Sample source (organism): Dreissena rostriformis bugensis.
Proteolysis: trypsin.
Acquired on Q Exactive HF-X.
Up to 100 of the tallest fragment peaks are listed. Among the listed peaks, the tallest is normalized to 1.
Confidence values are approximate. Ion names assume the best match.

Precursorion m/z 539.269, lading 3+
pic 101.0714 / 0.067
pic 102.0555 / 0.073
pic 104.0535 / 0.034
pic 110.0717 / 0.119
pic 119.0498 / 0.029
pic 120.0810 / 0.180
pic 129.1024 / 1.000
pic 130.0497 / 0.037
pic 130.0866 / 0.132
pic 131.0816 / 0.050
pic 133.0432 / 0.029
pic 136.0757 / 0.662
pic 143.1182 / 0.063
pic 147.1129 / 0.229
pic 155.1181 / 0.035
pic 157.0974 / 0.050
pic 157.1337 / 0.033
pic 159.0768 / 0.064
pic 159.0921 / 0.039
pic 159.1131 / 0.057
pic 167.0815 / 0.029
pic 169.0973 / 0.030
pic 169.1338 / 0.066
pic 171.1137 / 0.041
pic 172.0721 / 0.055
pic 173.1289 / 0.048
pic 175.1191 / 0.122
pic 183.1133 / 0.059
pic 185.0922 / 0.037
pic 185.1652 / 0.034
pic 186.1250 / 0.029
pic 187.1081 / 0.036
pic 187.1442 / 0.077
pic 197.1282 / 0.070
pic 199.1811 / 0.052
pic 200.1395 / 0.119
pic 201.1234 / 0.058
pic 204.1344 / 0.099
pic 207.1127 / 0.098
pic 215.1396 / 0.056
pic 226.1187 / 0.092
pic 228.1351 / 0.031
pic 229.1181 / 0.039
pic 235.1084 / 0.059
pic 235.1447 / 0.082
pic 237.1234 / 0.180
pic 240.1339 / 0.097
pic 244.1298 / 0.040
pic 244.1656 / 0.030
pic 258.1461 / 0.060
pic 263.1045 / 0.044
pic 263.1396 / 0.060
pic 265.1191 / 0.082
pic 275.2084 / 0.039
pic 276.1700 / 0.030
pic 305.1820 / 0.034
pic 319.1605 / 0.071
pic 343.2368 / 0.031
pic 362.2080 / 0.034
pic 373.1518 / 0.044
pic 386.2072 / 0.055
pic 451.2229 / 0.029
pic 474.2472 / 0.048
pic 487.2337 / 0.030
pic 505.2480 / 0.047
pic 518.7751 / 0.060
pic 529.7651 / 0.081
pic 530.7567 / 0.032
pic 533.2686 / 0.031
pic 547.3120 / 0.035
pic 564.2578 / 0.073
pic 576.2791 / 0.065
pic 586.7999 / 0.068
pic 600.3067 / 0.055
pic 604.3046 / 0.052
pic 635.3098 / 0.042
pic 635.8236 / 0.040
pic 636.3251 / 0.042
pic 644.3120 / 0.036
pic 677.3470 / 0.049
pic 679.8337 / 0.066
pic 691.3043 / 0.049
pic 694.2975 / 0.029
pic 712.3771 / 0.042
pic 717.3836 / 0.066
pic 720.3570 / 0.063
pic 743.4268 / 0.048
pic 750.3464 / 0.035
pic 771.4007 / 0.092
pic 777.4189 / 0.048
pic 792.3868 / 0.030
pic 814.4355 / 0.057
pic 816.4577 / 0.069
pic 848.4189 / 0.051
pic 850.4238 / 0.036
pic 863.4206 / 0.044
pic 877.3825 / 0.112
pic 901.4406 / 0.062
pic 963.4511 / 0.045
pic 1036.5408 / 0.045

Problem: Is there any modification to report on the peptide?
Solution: The answer is no.

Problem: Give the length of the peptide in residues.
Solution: 17 residues.

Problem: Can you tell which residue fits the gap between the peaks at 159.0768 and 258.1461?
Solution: The peaks are 99.0693 apart, matching valine (V) with residue mass 99.0684.

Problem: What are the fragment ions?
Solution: 110.07 is imm H; 129.10 is y1-H2O; 130.09 is y1-NH3; 131.08 is a2; 147.11 is y1; 159.08 is b2; 200.14 is y2-H2O; 201.12 is y2-NH3; 240.13 is b3-H2O; 258.15 is b3; 305.18 is y3; 451.22 is y9++; 533.27 is precursor-H2O+++; 564.26 is y6; 586.80 is y12++; 635.31 is y13-H2O++; 644.31 is y13++; 677.35 is y7; 679.83 is y14++; 720.36 is y15-H2O++; 901.44 is y9

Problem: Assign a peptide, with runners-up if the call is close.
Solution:
1. ASVADGTLSHLGSDSAK: 99%

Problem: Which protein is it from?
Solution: C2H2-type domain-containing protein (DPMN_021619, A0A9D4NN36, Dreissena polymorpha), residues 47 to 63 (shared; other genes: 4).

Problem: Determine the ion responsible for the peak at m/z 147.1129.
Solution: The annotation at m/z 147.1129 is y1, which stands for the last residue (K), charge 1+.

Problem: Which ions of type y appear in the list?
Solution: y1, y3, y6, y7, y9, y12, y13 and y14.